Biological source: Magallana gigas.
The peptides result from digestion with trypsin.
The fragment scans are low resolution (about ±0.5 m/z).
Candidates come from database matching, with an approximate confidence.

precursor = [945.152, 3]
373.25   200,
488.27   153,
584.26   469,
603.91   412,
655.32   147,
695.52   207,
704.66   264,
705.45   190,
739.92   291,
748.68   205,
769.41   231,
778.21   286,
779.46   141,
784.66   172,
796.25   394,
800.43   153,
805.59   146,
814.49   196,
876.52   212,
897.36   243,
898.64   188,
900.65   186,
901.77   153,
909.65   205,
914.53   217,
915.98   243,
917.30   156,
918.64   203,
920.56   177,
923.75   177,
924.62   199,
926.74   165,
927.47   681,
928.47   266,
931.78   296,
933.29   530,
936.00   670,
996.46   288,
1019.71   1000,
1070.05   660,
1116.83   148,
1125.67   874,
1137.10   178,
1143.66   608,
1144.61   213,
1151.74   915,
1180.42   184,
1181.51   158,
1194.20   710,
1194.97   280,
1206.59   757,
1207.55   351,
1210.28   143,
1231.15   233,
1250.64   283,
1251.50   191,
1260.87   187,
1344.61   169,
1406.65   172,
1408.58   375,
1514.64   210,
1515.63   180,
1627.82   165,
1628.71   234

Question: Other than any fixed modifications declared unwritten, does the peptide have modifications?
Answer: No.

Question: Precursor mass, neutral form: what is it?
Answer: The m/z less the proton mass (1.00728), all multiplied by 3, is 2832.434 Da.

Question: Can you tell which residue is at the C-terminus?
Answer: Lysine (K)

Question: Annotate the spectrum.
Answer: 373.25 y3+ | 584.26 y5+ | 655.32 y6+ | 769.41 y7+ | 897.36 y8+ | 996.46 y9+ | 1206.59 y11+ | 603.91 y11++ | 784.66 y14++ | 927.47 y17++ | 1019.71 y19++ | 1070.05 y20++ | 1151.74 y21++ | 1260.87 y23++ | 796.25 b7+ | 1514.64 b14+ | 1627.82 b15+ | 814.49 b15++ | 1125.67 b21++ | 1231.15 b23++ | 1344.61 b25++ | 805.59 b15-H2O++ | 1207.55 y11+ isotope | 1515.63 b14+ isotope

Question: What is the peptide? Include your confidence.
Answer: SLLSMYTPSQASTFLPIVQNAPNPEK 0.99

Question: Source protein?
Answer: Uncharacterized protein (CGI_10022757, K1QMR1), residues 44 to 69.